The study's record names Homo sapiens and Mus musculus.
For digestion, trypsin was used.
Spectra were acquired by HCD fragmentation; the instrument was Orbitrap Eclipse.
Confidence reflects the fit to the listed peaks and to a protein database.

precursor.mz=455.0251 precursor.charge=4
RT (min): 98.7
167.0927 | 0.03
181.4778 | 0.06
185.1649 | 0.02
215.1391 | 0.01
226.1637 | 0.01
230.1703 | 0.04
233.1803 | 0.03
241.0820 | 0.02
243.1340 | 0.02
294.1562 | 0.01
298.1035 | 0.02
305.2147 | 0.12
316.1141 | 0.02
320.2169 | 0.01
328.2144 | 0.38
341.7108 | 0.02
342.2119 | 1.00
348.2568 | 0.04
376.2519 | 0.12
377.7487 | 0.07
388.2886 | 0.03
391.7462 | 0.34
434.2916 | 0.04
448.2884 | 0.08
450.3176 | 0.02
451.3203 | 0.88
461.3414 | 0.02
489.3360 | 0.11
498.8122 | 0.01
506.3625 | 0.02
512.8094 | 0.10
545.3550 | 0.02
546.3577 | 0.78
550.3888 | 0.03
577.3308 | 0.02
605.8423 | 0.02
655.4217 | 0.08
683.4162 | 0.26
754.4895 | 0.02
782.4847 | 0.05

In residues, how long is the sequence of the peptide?
It has 12 residues.

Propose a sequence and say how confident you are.
(tmtpro)-AIGHVIEEGGVK(tmtpro)
Confidence in the match: 99%

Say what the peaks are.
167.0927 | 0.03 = ?
181.4778 | 0.06 = ?
185.1649 | 0.02 = ?
215.1391 | 0.01 = int IE-CO
226.1637 | 0.01 = y1 2+
230.1703 | 0.04 = ?
233.1803 | 0.03 = ?
241.0820 | 0.02 = ?
243.1340 | 0.02 = int IE
294.1562 | 0.01 = int GHV
298.1035 | 0.02 = int EEG-H2O
305.2147 | 0.12 = intact tag
316.1141 | 0.02 = int EEG
320.2169 | 0.01 = ?
328.2144 | 0.38 = ?
341.7108 | 0.02 = ?
342.2119 | 1.00 = b4 2+
348.2568 | 0.04 = a1
376.2519 | 0.12 = b1
377.7487 | 0.07 = ?
388.2886 | 0.03 = ?
391.7462 | 0.34 = b5 2+
434.2916 | 0.04 = y1-NH3
448.2884 | 0.08 = b6 2+
450.3176 | 0.02 = ?
451.3203 | 0.88 = y1
461.3414 | 0.02 = a2
489.3360 | 0.11 = b2
498.8122 | 0.01 = ?
506.3625 | 0.02 = ?
512.8094 | 0.10 = b7 2+
545.3550 | 0.02 = ?
546.3577 | 0.78 = b3
550.3888 | 0.03 = y2
577.3308 | 0.02 = b8 2+
605.8423 | 0.02 = b9 2+
655.4217 | 0.08 = a4
683.4162 | 0.26 = b4
754.4895 | 0.02 = a5
782.4847 | 0.05 = b5

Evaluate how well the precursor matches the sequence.
Calculated m/z: 455.0249; error: +0.5 ppm.

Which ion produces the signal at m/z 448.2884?
m/z 448.2884 is assigned as b6 2+, that is, the first 6 residues (AIGHVI), charge 2+.

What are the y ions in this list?
y1 and y2.